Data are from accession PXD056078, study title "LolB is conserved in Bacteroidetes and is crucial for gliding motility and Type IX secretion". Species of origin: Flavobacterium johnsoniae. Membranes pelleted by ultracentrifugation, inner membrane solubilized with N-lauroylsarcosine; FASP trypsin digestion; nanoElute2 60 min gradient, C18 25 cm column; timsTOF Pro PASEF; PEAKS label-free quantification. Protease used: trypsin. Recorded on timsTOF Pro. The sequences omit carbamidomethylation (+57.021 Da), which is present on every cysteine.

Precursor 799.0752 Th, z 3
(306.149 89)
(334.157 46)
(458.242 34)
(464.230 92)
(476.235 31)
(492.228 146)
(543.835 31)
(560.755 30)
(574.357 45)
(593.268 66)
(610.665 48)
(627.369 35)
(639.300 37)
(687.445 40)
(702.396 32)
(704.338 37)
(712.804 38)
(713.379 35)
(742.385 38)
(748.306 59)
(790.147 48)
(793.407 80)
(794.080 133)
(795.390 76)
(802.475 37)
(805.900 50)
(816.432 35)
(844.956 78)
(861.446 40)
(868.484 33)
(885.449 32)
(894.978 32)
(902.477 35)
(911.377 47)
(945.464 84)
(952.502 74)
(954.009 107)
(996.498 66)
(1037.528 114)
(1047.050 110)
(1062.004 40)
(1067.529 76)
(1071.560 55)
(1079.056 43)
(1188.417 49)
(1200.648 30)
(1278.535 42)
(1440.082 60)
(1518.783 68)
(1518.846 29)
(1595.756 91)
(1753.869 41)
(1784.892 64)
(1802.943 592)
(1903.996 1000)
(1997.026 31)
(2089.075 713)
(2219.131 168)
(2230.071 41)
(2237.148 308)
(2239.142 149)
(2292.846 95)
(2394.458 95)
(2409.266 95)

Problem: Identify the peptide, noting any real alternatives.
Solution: ASFWTNGIDSETKGVDLVISQK
Confidence: 0.99

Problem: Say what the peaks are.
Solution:
1903.996	y18
1802.943	y17
2237.148	y20
2219.131	y20-H2O
492.228	b4
464.230	a4
306.149	b3
793.407	precursor-NH3+++
844.956	y16++
952.502	y18++
1518.783	y14
593.268	b5
334.157	FW internal
574.357	y5
687.445	y6
802.475	y7
816.432	y15++
702.396	y13++
543.835	y10++

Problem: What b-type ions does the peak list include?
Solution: b3, b4 and b5.

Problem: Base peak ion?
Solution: Peak at m/z 1903.996, assigned y18: the last 18 residues (TNGIDSETKGVDLVISQK), charge 1+.

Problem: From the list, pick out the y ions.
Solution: y5, y6, y7, y10, y13, y14, y15, y16, y17, y18 and y20.